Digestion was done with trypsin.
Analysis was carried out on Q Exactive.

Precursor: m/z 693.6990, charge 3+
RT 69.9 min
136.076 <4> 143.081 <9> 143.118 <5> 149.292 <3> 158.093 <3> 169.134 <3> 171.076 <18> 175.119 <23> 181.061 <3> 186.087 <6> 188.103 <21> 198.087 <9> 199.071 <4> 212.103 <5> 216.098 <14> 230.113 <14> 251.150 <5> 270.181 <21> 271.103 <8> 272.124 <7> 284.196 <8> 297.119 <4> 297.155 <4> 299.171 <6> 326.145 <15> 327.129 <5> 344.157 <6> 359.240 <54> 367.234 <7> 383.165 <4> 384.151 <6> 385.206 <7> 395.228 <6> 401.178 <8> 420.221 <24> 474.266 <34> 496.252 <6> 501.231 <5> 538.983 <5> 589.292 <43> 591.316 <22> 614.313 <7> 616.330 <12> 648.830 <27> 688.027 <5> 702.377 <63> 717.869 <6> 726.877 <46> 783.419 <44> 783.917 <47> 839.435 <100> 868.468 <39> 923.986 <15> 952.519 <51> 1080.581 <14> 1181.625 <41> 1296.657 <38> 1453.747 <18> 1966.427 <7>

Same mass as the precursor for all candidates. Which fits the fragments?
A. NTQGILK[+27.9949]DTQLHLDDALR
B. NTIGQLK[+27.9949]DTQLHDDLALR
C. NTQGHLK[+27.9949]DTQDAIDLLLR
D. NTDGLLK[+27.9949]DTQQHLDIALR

A
Matched b and y fragment ions: 19 for A, 14 for B, 5 for C and 5 for D.

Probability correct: 90%
Interpreted peaks:
mz,ion
158.093,y1-NH3
175.119,y1
186.087,QG internal
188.103,a2
198.087,b2-H2O
199.071,b2-NH3
212.103,TQ-H2O internal
216.098,b2
230.113,TQ internal
251.150,LH internal
270.181,LK[+27.9949] internal
272.124,K[+27.9949]D internal
284.196,GIL internal
299.171,QGI internal
326.145,b3-H2O
327.129,b3-NH3
344.157,b3
359.240,y3
383.165,b4-H2O
384.151,b4-NH3
385.206,LK[+27.9949]D internal
401.178,b4
420.221,y7 2+
474.266,y4
496.252,b5-H2O
501.231,K[+27.9949]DTQ internal
589.292,y5
591.316,y10 2+
648.830,y11 2+
688.027,precursor-NH3 3+
702.377,y6
717.869,y12-H2O 2+
726.877,y12 2+
783.419,y13 2+
783.917,y13 2+ isotope
839.435,y7
868.468,y15 2+
923.986,y16-NH3 2+
952.519,y8
1080.581,y9
1181.625,y10
1296.657,y11